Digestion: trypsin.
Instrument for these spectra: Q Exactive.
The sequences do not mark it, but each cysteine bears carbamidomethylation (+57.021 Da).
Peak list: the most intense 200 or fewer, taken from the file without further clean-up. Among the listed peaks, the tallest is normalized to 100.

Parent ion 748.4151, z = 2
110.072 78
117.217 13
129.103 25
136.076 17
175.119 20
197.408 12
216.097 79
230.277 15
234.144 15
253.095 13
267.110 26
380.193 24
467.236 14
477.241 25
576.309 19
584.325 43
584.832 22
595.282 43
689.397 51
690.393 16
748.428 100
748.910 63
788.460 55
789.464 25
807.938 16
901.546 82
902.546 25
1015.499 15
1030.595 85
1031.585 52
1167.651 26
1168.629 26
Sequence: SQIHEIVLVGGSTR
Probability: 99%
Chemical formula: C64H110N20O21; Precursor error: +0.1 ppm; Share of listed intensity explained: 64%; Bond coverage: 9 of 13; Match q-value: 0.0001; Measured neutral mass: 1494.816 Da; Order not shown by the fragments: S1-Q2, G10-T13
Ion assignments:
110.072,imm H
175.119,y1+
216.097,b2+
267.110,int(HE)
380.193,int(IHE)
477.241,y5+
576.309,y6+
584.325,y11++
584.832,y11++ isotope
595.282,b5+
689.397,y7+
788.460,y8+
789.464,y8+ isotope
901.546,y9+
902.546,y9+ isotope
1030.595,y10+
1167.651,y11+